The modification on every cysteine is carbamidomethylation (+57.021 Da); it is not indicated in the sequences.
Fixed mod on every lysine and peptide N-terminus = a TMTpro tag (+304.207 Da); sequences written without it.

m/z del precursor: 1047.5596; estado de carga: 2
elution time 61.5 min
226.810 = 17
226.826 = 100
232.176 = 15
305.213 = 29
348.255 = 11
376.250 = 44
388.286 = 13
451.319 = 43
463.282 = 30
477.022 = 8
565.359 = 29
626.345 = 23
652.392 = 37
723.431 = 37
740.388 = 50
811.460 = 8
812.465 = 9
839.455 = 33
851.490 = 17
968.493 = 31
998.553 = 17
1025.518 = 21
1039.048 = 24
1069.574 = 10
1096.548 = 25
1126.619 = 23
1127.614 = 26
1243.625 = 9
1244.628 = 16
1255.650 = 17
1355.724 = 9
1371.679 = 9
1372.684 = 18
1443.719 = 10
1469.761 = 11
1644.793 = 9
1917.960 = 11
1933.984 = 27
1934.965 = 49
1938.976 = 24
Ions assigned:
mz,ion
451.319,y1
565.359,y2
652.392,y3
723.431,y4
851.490,y5
998.553,y6
1126.619,y8
1255.650,y9
376.250,b1
463.282,b2
626.345,b3
740.388,b4
839.455,b5
968.493,b6
1025.518,b7
1096.548,b8
1243.625,b9
1371.679,b10
348.255,a1
811.460,a5
1039.048,precursor-NH3²⁺
305.213,intact tag
1127.614,y8 isotope
Ranking:
1. ASYNVEGAFQASNK: 99%
Modifications: only the fixed ones
Calculated mass: 2093.1039 Da
Explained intensity: 62%
Bonds covered: 13 of 13
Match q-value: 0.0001
Measured neutral mass: 2093.105 Da
Order taken from the database: none

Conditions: The digesting enzyme was trypsin. Acquisition was done on Orbitrap Fusion Lumos.